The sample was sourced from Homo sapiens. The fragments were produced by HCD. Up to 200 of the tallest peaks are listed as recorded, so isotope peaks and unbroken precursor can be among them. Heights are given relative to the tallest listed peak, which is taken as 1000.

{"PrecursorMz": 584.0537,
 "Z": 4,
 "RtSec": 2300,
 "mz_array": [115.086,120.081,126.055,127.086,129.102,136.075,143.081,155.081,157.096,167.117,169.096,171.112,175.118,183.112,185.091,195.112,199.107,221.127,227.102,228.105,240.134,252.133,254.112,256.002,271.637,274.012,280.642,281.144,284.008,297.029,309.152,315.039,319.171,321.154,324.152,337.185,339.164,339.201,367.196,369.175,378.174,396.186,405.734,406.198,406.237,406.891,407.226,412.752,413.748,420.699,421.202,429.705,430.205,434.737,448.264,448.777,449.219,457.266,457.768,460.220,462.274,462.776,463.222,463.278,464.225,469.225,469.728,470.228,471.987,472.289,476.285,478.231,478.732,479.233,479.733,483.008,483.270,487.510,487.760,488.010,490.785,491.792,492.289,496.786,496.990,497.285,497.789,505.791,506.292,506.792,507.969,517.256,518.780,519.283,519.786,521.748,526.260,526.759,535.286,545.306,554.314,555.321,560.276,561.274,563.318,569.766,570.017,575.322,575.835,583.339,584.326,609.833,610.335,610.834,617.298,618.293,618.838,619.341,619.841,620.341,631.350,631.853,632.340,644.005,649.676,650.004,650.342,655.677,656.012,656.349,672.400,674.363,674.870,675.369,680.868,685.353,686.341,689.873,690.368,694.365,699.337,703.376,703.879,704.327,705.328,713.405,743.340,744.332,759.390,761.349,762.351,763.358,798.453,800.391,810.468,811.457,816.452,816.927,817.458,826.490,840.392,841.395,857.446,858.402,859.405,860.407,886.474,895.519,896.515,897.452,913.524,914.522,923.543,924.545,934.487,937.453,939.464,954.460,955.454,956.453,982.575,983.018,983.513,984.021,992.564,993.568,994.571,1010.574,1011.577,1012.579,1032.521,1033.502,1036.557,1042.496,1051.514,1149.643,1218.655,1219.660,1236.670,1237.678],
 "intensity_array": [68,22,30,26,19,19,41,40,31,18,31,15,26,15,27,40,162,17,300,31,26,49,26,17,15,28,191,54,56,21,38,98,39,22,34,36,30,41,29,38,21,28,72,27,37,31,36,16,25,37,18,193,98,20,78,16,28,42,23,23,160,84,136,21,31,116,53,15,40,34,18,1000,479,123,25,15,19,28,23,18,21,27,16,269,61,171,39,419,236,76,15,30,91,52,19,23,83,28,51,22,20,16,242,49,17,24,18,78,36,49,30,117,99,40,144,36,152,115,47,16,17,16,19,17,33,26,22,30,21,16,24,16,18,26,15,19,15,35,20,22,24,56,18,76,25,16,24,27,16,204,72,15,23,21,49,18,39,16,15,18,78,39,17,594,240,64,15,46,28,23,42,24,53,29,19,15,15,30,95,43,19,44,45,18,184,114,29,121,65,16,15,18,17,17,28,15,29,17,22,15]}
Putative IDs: {"AAPEPPPRPPPALSPPGSGPGSGSR": "99%"}
Calculated monoisotopic mass: 2332.1924 Da
Precursor error: -2.9 ppm
Matched intensity: 52%
Bonds covered: 15 of 24
Species: Homo sapiens
Neutral mass: 2332.186 Da
Annotated peaks:
* 175.118 = y1
* 319.171 = y3
* 463.222 = y5
* 560.276 = y6
* 280.642 = y6++
* 617.298 = y7
* 309.152 = y7++
* 704.327 = y8
* 761.349 = y9
* 858.402 = y10
* 429.705 = y10++
* 955.454 = y11
* 478.231 = y11++
* 1042.496 = y12
* 521.748 = y12++
* 759.390 = y17++
* 934.487 = y20++
* 983.018 = y21++
* 655.677 = y21+++
* 143.081 = b2
* 240.134 = b3
* 369.175 = b4
* 689.873 = b14++
* 271.637 = y6-H2O++
* 743.340 = y9-H2O
* 840.392 = y10-H2O
* 420.699 = y10-H2O++
* 469.225 = y11-H2O++
* 680.868 = b14-H2O++
* 115.086 = a2
* 127.086 = internal PG-CO
* 155.081 = internal PG
* 157.096 = internal SP-CO
* 167.117 = internal PP-CO
* 169.096 = internal AP
* 185.091 = internal SP
* 195.112 = internal PP
* 199.107 = internal PE-CO
* 227.102 = internal PE
* 252.133 = internal PPG
* 324.152 = internal PEP
* 339.164 = internal SPPG
* 396.186 = internal PPGSG
* 448.264 = internal PPPR
* 476.285 = internal PPPAL
* 563.318 = internal PPPALS
* 674.363 = internal PEPPPR
* 228.105 = internal PE 13C
* 281.144 = y6++ 13C
* 421.202 = y10-H2O++ 13C
* 430.205 = y10++ 13C
* 464.225 = y5 13C
* 469.728 = y11-H2O++ 13C
* 470.228 = y11-H2O++ 13C2
* 478.732 = y11++ 13C
* 479.233 = y11++ 13C2
* 479.733 = y11++ 13C3
* 561.274 = y6 13C
* 656.012 = y21+++ 13C
* 656.349 = y21+++ 13C2
* 705.328 = y8 13C
* 762.351 = y9 13C
* 763.358 = y9 13C2
* 841.395 = y10-H2O 13C
* 859.405 = y10 13C
* 860.407 = y10 13C2
* 956.453 = y11 13C
* 983.513 = y21++ 13C
* 984.021 = y21++ 13C2